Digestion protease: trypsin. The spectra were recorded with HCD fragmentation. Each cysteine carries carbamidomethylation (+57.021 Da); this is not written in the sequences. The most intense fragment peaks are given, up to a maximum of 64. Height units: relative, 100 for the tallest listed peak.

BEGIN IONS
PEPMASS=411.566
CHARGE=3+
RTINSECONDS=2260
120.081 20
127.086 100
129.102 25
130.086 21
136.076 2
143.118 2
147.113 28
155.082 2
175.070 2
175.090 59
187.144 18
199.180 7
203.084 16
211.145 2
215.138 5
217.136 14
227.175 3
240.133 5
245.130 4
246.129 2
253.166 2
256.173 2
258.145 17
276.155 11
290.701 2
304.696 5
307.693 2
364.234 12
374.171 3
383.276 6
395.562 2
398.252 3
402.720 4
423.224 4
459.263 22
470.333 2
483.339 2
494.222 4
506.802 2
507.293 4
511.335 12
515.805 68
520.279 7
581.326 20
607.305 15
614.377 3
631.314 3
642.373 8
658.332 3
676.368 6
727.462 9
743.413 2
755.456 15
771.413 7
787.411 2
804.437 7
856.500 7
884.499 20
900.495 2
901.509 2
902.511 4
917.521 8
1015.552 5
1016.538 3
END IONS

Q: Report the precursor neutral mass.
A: 1231.676 Da, the result of (m/z minus 1.00728) times 3.

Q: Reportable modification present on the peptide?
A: No, none to report.

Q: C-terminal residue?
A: Lysine, K.

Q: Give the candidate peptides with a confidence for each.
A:
1) AMLLRQPFEK	99%

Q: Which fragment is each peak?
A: imm(F) at 120.081 | y1-H2O at 129.102 | y1-NH3 at 130.086 | y1 at 147.113 | a2 at 175.090 | internal-LL-CO at 199.180 | b2 at 203.084 | internal-ML-CO at 217.136 | internal-LL at 227.175 | internal-ML at 245.130 | y2-H2O at 258.145 | y2 at 276.155 | internal-PFE at 374.171 | internal-LLR at 383.276 | internal-LRQ at 398.252 | y6++ at 402.720 | y3 at 423.224 | y7++ at 459.263 | y8-H2O++ at 506.802 | y8-NH3++ at 507.293 | internal-LLRQ at 511.335 | y8++ at 515.805 | y4 at 520.279 | y9++ at 581.326 | y5-NH3 at 631.314 | y6-NH3 at 787.411 | y6 at 804.437 | y7-NH3 at 900.495 | y7 at 917.521

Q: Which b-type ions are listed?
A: b2.

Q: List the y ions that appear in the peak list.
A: y1, y2, y3, y4, y6, y7, y8 and y9.